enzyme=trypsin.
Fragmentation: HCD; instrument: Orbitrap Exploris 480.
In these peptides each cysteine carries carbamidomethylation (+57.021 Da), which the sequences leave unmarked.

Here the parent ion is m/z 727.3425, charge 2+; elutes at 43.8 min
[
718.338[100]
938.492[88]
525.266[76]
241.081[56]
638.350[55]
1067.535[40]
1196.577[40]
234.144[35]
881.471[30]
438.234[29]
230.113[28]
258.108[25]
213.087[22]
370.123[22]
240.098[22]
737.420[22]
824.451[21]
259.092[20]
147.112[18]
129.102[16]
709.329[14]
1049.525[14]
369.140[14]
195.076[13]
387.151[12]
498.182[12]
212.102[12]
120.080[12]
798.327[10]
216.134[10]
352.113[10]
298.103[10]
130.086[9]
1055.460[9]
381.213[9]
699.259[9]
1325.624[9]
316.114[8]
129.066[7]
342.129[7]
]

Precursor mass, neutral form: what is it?
Take the m/z, subtract 1.00728, multiply what remains by 2, and you get 1452.670 Da.

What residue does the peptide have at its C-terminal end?
Residue: lysine (K).

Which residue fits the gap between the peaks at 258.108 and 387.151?
With a residue mass of 129.043, glutamate (E) matches the gap of 129.043.

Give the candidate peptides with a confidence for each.
- QEEEGGSVLSGFSK - 0.99

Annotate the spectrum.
{"147.11": "y1", "234.14": "y2", "381.21": "y3", "438.23": "y4", "525.27": "y5", "638.35": "y6", "737.42": "y7", "824.45": "y8", "881.47": "y9", "938.49": "y10", "1067.54": "y11", "1196.58": "y12", "1325.62": "y13", "258.11": "b2", "387.15": "b3", "129.10": "y1-H2O", "130.09": "y1-NH3", "216.13": "y2-H2O", "1049.53": "y11-H2O", "240.10": "b2-H2O", "241.08": "b2-NH3", "369.14": "b3-H2O", "370.12": "b3-NH3", "498.18": "b4-H2O", "699.26": "b7-H2O", "798.33": "b8-H2O", "1055.46": "b11-H2O", "230.11": "a2", "718.34": "parent-H2O²⁺", "259.09": "internal EE", "298.10": "internal EEG-H2O", "316.11": "internal EEG", "120.08": "imm. F"}

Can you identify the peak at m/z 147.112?
m/z 147.112 is y1: the last residue (K), charge 1+.

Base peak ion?
m/z 718.338 represents parent-H2O²⁺, namely the whole peptide after loss of water.

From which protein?
Glycinin G5 (GY5, P04347, Glycine max), residues 221 to 234; the same sequence is also encoded elsewhere (other genes: 1).